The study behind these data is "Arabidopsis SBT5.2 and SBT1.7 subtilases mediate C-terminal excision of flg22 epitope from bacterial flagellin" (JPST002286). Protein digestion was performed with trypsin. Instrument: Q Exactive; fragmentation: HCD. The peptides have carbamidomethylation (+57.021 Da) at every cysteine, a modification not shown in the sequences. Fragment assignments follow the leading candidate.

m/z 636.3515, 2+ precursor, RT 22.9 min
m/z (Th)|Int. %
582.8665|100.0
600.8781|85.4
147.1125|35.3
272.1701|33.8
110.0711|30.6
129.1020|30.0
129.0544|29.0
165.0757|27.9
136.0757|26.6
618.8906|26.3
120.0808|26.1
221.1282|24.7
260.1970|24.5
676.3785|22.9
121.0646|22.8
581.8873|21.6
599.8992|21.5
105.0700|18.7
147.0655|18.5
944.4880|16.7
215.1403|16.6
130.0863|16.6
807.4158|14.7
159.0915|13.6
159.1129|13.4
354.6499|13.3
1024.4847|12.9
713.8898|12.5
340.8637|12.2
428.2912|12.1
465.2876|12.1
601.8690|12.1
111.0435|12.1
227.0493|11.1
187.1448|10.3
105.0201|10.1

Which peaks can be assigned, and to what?
y1 147.1125, y2 260.1970, y6 676.3785, y7 807.4158, y8 944.4880, b2 215.1403, b4 465.2876, y1-H2O 129.1020, y1-NH3 130.0863, a2 187.1448, immonium H 110.0711

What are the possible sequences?
ITLHMTSLDLK (prob. 90%)

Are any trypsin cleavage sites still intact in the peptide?
Missed sites: 0.